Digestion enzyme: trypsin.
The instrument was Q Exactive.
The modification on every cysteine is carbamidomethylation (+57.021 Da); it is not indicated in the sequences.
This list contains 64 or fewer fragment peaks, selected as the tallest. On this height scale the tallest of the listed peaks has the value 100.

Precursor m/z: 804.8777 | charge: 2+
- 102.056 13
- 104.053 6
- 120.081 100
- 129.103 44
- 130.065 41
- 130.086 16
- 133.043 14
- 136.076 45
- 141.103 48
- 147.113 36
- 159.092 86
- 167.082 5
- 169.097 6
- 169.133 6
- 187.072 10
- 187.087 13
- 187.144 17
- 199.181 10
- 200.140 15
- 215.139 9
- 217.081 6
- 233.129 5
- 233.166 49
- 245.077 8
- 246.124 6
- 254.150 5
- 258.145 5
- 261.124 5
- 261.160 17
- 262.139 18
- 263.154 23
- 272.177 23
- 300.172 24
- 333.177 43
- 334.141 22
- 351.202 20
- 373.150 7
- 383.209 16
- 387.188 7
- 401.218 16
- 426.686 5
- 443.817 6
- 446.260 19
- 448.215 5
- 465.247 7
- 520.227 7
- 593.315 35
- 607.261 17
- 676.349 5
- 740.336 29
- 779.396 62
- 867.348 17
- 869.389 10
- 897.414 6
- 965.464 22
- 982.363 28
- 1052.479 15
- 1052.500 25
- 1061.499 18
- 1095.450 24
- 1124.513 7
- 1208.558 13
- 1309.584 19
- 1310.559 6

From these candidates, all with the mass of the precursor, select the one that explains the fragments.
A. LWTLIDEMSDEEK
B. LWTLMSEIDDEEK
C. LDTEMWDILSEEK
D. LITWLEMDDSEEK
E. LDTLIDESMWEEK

A = LWTLIDEMSDEEK.

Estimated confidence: very strong, 99%
Peak annotations: 147.113 (y1) | 520.227 (y4) | 607.261 (y5) | 867.348 (y7) | 982.363 (y8) | 1095.450 (y9) | 1208.558 (y10) | 1309.584 (y11) | 300.172 (b2) | 401.218 (b3) | 129.103 (y1-H2O) | 130.086 (y1-NH3) | 258.145 (y2-H2O) | 387.188 (y3-H2O) | 383.209 (b3-H2O) | 272.177 (a2) | 102.056 (imm(E)) | 104.053 (imm(M)) | 159.092 (imm(W))